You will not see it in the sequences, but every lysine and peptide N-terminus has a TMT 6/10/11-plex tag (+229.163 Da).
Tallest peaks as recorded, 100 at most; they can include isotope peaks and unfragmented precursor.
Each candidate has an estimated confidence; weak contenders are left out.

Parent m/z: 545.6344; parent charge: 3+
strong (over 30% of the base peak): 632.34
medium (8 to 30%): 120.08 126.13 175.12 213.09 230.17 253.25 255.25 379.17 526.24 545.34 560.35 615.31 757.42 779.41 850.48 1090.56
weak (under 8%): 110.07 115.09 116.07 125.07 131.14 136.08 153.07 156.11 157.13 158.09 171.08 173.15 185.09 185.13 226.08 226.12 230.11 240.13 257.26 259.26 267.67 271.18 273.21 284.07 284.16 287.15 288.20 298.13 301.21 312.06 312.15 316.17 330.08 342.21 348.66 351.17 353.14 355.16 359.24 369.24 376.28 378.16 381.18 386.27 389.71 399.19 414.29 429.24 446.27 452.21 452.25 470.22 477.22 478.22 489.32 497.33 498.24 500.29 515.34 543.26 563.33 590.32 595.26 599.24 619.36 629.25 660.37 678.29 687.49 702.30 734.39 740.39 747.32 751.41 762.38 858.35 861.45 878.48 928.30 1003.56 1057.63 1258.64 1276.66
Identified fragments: y1 (175.12), y2 (288.20), y3 (359.24), y4 (446.27), y6 (660.37), y7 (757.42), y9 (1003.56), b1 (386.27), b3 (632.34), b4 (779.41), b5 (878.48), b7 (1090.56), b9 (1276.66), y1-NH3 (158.09), y2-NH3 (271.18), y3-NH3 (342.21), y4-NH3 (429.24), y7-NH3 (740.39), b2-NH3 (500.29), b3-NH3 (615.31), b4-NH3 (762.38), b5-NH3 (861.45), b9-H2O (1258.64), a2 (489.32), a4 (751.41), a5 (850.48), internal AI-CO (157.13), internal PD-CO (185.09), internal AI (185.13), internal PD (213.09), internal VPD (312.15), internal PDVS (399.19), internal PDVSA (470.22), immonium F (120.08), intact tag (230.17), reporter ion (126.13), reporter ion (131.14)
Proposed sequence: RMDFVPDVSAIR
Reliability: 99%
Alternative assignments: none
Molecular formula: C69[13C]4H120N19[15N]O20S
Error: +0.0 ppm
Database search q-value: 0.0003
Protein: 40S ribosomal protein S17 (KIW84_062275, A0A9D4W6G4)
Protein positions: 137-148
Neutral mass: 1633.881 Da
Residues the ladder does not order: M2-D3

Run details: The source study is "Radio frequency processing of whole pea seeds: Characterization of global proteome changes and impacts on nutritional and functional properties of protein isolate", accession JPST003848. The sample analysed here came from Lathyrus oleraceus subsp. oleraceus. Sample conditions: material: seed protein isolate. Proteins were subjected to digestion with trypsin. What were the spectra measured on? Q Exactive.